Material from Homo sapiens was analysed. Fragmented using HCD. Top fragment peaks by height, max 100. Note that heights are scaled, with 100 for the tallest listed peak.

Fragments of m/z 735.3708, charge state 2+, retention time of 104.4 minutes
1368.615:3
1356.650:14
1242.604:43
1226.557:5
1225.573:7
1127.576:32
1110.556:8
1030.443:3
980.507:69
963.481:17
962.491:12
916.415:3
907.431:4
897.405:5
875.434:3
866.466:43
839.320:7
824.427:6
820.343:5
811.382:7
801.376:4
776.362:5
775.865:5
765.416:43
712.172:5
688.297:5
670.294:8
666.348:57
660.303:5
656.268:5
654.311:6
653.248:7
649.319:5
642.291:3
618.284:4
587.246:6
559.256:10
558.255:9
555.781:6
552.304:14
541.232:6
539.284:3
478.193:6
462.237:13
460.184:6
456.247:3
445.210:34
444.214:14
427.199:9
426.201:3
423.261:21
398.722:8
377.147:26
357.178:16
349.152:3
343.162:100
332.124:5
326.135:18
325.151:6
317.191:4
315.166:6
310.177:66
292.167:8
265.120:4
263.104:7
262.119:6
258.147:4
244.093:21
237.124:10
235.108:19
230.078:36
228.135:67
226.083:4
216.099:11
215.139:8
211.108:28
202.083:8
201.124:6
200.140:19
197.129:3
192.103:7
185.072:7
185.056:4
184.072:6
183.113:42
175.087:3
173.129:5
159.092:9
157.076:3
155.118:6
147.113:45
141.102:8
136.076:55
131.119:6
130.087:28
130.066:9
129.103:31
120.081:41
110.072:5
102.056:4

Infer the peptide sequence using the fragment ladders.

The precursor ion at m/z 735.3708 carries charge 2+, so its neutral mass is 1468.727 Da.

y ions: C-terminus first, starting mass water plus a proton (19.018):
y1 147.113: +128.095 = K
y2 310.177: +163.064 = Y
y3 423.261: +113.084 = L/I
y4 552.304: +129.043 = E
y5 666.348: +114.044 = N
y6 765.416: +99.068 = V
y7 866.466: +101.050 = T
y8 980.507: +114.041 = N
y9 1127.576: +147.069 = F
y10 1242.604: +115.028 = D
y11 1356.650: +114.046 = N
Step from the last y ion to MH+: 113.08 = L/I

The b series goes from the N-terminus, and its starting value is a proton (1.007):
b2 228.135: +227.128 = a gap that could be A + R, or L/I + N, or Q + V
b3 343.162: +115.027 = D

The matched sequence, INDFNTVNEIYK, has a theoretical mass of 1468.720 Da. The ladders do not distinguish L from I.

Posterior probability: 99%
Assignments: 343.16 [b3]; 980.51 [y8]; 228.14 [b2]; 310.18 [y2]; 666.35 [y5]; 136.08 [immonium Y]; 147.11 [y1]; 866.47 [y7]; 1242.60 [y10]; 765.42 [y6]; 183.11 [internal TV-18]; 120.08 [immonium F]; 230.08 [internal ND]; 1127.58 [y9]; 129.10 [y1-18]; 130.09 [y1-17]; 211.11 [b2-17]; 377.15 [internal NDF]; 244.09 [internal NE]; 423.26 [y3]; 200.14 [a2]; 235.11 [internal DF-28]; 326.14 [b3-17]; 963.48 [y8-17]; 357.18 [internal NEI]; 1356.65 [y11]; 552.30 [y4]; 462.24 [internal FNTV]; 962.49 [y8-18]; 216.10 [internal NT]; 202.08 [internal ND-28]; 292.17 [y2-18]; 1110.56 [y9-17]; 263.10 [internal DF]; 1225.57 [y10-17]; 262.12 [internal FN]; 478.19 [internal DFNT]; 325.15 [b3-18]; 201.12 [internal TV]; 587.25 [b5-17]; 315.17 [a3]; 555.78 [y9-17^2+]; 173.13 [internal TV-28]; 649.32 [y5-17]; 688.30 [b6-17]; 102.06 [immonium E]; 226.08 [internal NE-18]; 456.25 [internal VNEI]; 1030.44 [b9-17]